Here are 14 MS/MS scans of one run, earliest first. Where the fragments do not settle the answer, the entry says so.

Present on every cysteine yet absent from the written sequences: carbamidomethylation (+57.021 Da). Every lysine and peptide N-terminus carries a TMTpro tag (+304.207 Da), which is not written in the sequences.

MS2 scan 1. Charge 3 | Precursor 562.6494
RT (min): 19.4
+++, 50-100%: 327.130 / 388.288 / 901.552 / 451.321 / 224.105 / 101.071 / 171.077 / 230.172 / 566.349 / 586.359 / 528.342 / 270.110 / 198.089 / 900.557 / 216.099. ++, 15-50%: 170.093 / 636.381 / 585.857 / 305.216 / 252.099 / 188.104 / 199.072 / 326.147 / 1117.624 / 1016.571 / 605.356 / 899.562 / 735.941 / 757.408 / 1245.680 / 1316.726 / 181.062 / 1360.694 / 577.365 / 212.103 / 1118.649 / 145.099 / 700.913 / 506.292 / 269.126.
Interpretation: none found

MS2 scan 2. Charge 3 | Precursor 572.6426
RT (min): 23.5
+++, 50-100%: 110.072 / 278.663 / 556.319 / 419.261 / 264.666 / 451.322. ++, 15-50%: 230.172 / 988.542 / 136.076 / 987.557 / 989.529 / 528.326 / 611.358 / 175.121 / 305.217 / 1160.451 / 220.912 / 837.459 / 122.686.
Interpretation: NHLGSYECK
Conf.: 65%
Peak identities:
451.322	y1
611.358	y2
419.261	b1
556.319	b2
278.663	b2^2+
528.326	a2
110.072	immonium H
136.076	immonium Y
305.217	tag ion

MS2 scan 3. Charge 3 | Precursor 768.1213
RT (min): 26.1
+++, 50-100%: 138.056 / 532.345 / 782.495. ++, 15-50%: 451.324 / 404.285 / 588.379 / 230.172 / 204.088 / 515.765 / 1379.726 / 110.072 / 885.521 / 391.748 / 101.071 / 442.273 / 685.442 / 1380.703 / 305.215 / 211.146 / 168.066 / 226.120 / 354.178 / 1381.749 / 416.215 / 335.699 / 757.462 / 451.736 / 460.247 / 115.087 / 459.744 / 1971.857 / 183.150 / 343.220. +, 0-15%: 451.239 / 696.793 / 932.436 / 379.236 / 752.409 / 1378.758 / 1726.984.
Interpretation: unknown

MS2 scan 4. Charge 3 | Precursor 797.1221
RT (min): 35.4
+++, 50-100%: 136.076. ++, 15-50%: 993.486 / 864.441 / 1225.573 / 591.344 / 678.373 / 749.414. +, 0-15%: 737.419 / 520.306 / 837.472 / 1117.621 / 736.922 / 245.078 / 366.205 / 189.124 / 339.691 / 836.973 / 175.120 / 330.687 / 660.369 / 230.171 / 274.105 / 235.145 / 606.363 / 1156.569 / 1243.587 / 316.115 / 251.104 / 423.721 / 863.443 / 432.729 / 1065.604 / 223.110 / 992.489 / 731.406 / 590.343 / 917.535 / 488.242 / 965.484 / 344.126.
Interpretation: AILDAEPGPRPALQPSPSIR
Conf.: 35%
Peak identities:
175.120	y1
1065.604	y10
736.922	y14^2+
836.973	y16^2+
917.535	b6
737.419	y14^2+ iso1
837.472	y16^2+ iso1
Probably co-isolated: SQASADEYSYVA [z=2] - y2 189.124, b2 520.306, b3 591.344, b5 749.414, b6 864.441, b7 993.486, b9 1243.587

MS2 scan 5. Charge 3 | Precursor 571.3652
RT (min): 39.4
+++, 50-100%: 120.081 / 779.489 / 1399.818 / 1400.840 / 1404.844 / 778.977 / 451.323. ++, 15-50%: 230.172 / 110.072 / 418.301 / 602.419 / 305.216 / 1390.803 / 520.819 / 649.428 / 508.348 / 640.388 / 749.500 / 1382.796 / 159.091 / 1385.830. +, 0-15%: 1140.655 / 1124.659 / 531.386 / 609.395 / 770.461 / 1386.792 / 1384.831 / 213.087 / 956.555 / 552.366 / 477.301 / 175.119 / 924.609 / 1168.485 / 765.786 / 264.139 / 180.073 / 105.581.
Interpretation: LLAFASRPTK
Conf.: 95%
Elemental formula: C67[13C]14H136N16[15N]4O19
Calculated monoisotopic mass: 1711.0642 Da
Peak identities:
451.323	y1
552.366	y2
649.428	y3
418.301	b1
531.386	b2
602.419	b3
749.500	b4
120.081	immonium F
305.216	tag ion

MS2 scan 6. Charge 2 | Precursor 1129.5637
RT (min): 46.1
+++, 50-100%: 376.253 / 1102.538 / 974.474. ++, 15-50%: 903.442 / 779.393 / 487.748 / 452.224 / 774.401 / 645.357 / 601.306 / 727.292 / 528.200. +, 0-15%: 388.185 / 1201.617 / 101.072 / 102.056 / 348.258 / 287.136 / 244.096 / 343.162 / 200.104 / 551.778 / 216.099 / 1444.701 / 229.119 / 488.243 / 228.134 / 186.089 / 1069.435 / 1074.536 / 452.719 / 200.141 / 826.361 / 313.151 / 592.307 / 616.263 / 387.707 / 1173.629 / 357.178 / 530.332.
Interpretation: unidentified

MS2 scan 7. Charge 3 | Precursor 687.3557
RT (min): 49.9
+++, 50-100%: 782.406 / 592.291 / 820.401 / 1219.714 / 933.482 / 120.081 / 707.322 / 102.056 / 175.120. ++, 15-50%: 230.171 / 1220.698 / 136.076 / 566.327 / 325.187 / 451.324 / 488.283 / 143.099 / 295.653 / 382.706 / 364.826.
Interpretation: no reliable match

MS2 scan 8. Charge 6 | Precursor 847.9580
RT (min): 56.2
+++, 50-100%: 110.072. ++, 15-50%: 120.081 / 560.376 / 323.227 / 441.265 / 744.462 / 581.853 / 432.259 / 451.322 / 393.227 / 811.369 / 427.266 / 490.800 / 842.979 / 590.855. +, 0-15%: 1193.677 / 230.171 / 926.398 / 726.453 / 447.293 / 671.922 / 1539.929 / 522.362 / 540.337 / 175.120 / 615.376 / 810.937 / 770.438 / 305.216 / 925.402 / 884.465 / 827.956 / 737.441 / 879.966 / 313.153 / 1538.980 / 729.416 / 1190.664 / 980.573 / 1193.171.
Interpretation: unknown

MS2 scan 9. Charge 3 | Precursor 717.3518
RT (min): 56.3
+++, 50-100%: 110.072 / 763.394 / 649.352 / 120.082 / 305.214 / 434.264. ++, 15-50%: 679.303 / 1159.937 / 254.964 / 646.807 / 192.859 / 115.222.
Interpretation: no reliable match

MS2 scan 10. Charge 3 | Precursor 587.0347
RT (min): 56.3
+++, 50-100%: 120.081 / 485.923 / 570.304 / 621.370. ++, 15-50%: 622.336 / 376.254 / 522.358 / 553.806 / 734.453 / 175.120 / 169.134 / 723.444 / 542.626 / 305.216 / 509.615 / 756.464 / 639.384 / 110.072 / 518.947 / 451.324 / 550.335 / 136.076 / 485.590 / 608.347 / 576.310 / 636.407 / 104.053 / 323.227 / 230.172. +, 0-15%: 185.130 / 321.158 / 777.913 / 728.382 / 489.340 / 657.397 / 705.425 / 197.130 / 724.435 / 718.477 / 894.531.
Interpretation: unassigned

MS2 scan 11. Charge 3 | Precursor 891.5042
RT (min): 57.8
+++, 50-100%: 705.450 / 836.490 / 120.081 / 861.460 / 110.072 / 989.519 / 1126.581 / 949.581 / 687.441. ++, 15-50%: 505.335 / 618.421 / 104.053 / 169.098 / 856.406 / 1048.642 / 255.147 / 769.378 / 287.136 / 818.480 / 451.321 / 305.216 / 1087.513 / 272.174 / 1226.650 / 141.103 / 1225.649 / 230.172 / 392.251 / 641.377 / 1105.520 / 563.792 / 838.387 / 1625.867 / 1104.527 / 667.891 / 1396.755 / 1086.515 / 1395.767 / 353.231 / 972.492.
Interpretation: unknown

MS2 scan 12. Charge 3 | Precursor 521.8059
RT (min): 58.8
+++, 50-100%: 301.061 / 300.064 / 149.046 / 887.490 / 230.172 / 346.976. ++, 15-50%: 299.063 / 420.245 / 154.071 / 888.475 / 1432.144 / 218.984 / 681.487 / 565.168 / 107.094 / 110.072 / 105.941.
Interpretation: not identified

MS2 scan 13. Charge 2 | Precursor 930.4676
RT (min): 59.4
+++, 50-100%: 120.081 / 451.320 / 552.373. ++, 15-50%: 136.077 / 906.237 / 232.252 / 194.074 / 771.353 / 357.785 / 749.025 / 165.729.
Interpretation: unassigned

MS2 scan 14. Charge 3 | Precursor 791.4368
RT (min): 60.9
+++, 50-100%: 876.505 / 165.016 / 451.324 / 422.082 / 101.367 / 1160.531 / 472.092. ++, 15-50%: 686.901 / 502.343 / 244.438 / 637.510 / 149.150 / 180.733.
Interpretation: unassigned

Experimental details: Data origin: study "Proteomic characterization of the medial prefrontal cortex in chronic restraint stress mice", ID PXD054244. The biological material was derived from Mus musculus. Sample details: material: medial prefrontal cortex. Protease: trypsin. Mass spectrometer used: Orbitrap Fusion Lumos.